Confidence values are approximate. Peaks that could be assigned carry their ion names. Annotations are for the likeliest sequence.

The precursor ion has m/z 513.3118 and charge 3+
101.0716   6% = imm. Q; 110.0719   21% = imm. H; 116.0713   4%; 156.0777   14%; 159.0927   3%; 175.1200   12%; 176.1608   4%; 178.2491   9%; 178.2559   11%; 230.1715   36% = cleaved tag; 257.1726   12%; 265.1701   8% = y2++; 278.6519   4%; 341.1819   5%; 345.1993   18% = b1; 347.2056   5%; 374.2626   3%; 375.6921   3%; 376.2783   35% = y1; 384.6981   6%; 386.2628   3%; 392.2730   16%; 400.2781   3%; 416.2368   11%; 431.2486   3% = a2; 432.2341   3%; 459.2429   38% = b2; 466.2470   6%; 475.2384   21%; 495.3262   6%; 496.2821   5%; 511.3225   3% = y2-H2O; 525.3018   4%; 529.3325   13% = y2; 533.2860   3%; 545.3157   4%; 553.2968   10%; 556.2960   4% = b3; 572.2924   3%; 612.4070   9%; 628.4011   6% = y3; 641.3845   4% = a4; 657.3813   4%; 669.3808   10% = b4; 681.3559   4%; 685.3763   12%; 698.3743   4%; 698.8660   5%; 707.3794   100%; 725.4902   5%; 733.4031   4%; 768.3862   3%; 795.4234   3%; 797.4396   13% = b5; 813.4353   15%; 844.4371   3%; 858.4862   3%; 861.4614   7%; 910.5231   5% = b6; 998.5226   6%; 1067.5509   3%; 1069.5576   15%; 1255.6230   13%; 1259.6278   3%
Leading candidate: [+229.1629]-DNPLQIVH[+15.9949]K[+229.1629]
ID confidence: probable, 90%
Mods: a TMT 6/10/11-plex tag on the N-terminus, oxidation on H8 and a TMT 6/10/11-plex tag on K9
Elemental formula: C63[13C]8H118N16[15N]2O19
Calculated monoisotopic mass: 1536.9030 Da
Mass error: +6.9 ppm
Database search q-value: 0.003
Protein's organism: Desulfitobacterium hafniense
Neutral mass: 1536.914 Da
Residues whose order the peaks leave open: none

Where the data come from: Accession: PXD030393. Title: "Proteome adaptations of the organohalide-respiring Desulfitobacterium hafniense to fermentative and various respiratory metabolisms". Sample origin: Desulfitobacterium hafniense DCB-2. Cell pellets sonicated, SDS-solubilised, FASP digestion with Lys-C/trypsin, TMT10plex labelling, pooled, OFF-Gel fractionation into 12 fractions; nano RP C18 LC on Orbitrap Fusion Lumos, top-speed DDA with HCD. Digestion was done with trypsin. Measured on Orbitrap Fusion Lumos (HCD).